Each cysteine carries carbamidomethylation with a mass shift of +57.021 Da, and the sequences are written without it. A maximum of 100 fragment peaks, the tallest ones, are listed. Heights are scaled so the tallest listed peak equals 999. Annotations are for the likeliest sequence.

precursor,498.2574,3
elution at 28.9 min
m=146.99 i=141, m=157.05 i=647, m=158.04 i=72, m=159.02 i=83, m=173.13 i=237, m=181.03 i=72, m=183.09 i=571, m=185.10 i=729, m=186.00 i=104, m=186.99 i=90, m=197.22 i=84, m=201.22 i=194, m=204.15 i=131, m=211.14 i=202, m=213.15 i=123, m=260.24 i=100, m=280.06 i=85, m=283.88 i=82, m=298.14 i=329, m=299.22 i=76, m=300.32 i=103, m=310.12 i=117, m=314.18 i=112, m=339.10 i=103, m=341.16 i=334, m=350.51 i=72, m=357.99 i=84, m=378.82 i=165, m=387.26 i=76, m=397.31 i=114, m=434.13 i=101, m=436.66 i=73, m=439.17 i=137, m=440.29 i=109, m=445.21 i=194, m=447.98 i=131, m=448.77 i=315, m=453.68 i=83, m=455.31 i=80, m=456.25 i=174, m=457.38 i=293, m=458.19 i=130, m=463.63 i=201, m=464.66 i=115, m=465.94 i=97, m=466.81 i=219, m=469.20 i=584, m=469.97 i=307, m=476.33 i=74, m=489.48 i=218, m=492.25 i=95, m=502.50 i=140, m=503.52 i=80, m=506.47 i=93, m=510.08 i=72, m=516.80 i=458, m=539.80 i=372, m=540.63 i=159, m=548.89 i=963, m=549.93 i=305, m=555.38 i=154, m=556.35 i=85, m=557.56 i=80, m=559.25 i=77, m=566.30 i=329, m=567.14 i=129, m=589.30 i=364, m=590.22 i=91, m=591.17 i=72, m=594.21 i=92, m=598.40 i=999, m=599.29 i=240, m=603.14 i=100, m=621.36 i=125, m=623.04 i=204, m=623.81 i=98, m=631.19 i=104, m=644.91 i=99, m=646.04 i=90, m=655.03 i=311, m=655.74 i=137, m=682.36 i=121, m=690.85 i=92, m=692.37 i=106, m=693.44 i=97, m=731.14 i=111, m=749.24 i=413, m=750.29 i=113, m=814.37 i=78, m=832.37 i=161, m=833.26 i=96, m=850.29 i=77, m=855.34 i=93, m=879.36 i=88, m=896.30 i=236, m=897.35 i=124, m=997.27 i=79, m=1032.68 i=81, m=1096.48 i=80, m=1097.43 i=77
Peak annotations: y1 at 146.99; y2 at 204.15; y3 at 341.16; y4 at 456.25; y5 at 555.38; y6 at 692.37; y7 at 749.24; y8 at 896.30; y8^2+ at 448.77; y10 at 1096.48; y10^2+ at 548.89; y11^2+ at 598.40; y12^2+ at 655.03; b2 at 185.10; b3 at 298.14; b4 at 397.31; y4-NH3 at 439.17; y8-NH3 at 879.36; a2 at 157.05; precursor-H2O^3+ at 492.25; y7 M+1 at 750.29; y8 M+1 at 897.35
First choice: SPIVTVM(+15.99)GHVDHGK (prob. 0.99)
Modified residues: oxidation on M7 | Error: -0.0 ppm | Share of listed intensity explained: 37% | Cleavages seen: 11 of 13 | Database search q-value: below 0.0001 | Protein match: Translation initiation factor IF-2 (infB, D6GRX2) | Position in protein: 262-275 | Taxon: Filifactor alocis | Neutral mass: 1491.750 Da | Residues whose order the peaks leave open: S1-P2, T5-V6

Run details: This one is from Filifactor alocis. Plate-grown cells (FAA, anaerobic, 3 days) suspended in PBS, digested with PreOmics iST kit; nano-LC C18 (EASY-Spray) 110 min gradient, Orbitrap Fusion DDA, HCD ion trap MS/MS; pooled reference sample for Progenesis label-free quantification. Conditions of this sample: material: cells; medium: fastidious anaerobe agar; time: 3 days; extract: tryptic digest (PreOmics iST). Digestion protease: trypsin. Which instrument and fragmentation? Orbitrap Fusion and HCD. Fragments were measured at unit resolution, so match them within 0.5 m/z.